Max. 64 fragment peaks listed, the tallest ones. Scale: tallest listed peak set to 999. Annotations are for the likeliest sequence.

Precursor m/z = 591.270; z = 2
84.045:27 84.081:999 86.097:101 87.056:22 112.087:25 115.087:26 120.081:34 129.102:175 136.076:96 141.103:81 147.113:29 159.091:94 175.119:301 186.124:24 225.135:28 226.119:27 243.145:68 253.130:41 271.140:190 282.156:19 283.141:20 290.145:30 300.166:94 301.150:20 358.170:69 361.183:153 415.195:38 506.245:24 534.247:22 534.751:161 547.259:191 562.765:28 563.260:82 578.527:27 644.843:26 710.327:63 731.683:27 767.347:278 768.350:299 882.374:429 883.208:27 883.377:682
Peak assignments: 112.09 imm. R-NH3 | 136.08 imm. Y | 159.09 imm. W | 175.12 y1+ | 282.16 b2-H2O+ | 283.14 b2-NH3+ | 290.15 y2+ | 300.17 b2+ | 361.18 y3+ | 415.20 b3+ | 547.26 y4+ | 562.77 y8++ | 710.33 y5+ | 767.35 y6+ | 882.37 y7+
Putative IDs:
1) GK(+114.04)DGYWADR: very strong, 99%
Elemental formula: C51H72N16O17; Explained intensity: 36%; Cleavages seen: 8 of 8; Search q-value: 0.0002; Measured neutral mass: 1180.525 Da; Order not fixed by the main ion series: none

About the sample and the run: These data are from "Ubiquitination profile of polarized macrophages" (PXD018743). Species sampled: Mus musculus. Sample details: material: macrophages; treatment: interleukin-4; extract: K-ε-GG ubiquitin remnant peptide enrichment. The digestion used trypsin. Fragmentation was carried out by HCD, with Q Exactive as the instrument.